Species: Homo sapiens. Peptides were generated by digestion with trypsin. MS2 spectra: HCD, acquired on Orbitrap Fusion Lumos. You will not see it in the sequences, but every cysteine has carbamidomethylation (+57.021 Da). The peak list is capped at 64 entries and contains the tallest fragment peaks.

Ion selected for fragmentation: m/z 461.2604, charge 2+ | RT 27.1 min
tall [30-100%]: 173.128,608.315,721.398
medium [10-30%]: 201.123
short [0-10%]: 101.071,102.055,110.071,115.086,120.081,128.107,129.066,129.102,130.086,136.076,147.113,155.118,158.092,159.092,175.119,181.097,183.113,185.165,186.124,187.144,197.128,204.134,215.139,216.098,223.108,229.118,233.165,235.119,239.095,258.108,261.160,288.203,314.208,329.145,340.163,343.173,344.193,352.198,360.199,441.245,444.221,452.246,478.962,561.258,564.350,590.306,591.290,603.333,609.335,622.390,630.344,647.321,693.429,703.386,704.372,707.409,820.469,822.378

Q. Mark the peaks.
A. y1 +R 175.119; y3 +NA 360.199; y5 +FT 608.315; y6 +L 721.398; y7 +V 820.469; b2 +TV 201.123; b3 +L 314.208; y1-NH3 158.092; y3-NH3 343.173; y4-NH3 444.221; y5-H2O 590.306; y5-NH3 591.290; y6-H2O 703.386; y6-NH3 704.372; y6-H2O 2+ 352.198; b2-H2O 183.113; a2 173.128; internal-TN 216.098; internal-LF-CO 233.165; internal-LF 261.160; F immonium 120.081

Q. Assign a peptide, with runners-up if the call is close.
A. TVLFTNAR
Conf.: secure, 99%
Close rivals: -

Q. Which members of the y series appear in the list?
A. y1, y3, y5, y6 and y7.

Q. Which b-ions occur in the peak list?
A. b2 and b3.